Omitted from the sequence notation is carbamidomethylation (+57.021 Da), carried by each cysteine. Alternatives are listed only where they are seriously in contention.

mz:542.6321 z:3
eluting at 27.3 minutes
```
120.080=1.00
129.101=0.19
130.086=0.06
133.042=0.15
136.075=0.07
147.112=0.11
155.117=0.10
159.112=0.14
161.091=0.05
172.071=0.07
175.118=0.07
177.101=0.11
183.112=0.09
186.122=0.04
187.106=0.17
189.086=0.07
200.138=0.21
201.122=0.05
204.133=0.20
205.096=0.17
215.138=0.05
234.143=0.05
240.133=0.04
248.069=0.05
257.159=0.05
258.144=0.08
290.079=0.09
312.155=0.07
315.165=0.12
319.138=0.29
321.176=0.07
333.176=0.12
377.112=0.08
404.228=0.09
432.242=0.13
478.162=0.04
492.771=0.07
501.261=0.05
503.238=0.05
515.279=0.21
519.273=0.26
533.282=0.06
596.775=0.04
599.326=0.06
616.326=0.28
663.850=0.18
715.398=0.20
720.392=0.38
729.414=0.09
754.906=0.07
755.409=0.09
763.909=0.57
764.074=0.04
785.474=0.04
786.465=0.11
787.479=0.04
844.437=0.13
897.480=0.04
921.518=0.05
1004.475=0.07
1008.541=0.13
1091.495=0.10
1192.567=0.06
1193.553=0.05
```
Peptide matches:
- VSIERPNTPLPTSSK (secure, 98%)
Molecular formula: C70H120N20O24; Theoretical neutral mass: 1624.8784 Da; Intensity explained: 33%; Bonds covered: 9 of 14; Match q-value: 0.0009; Taxon: Caenorhabditis elegans; Measured neutral mass: 1624.874 Da; Order not shown by the fragments: R5-T8, P9-L10, P11-T12
Explained peaks:
y14^2: 763.909
y13^2: 720.392
y5: 519.273
y1-H2O: 129.101
y12^2: 663.850
b2: 187.106
a2: 159.112
y1: 147.112
y7: 729.414
y14-H2O^2 M+1: 755.409
y3: 321.176
y14-H2O^2: 754.906
y1-NH3: 130.086
y11^2: 599.326
y3^2: 161.091
y2: 234.143
y5-H2O: 501.261
b8: 897.480

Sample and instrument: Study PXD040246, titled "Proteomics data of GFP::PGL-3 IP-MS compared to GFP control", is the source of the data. Sample from Caenorhabditis elegans. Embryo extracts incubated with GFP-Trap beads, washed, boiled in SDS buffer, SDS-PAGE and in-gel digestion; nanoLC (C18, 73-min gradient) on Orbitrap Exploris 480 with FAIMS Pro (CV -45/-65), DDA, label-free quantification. Sample details: material: embryos; treatment: heat stress (26 °C); extract: GFP-Trap immunoprecipitation. Protease for the digest: trypsin. Acquisition details: instrument Orbitrap Exploris 480, fragmentation HCD.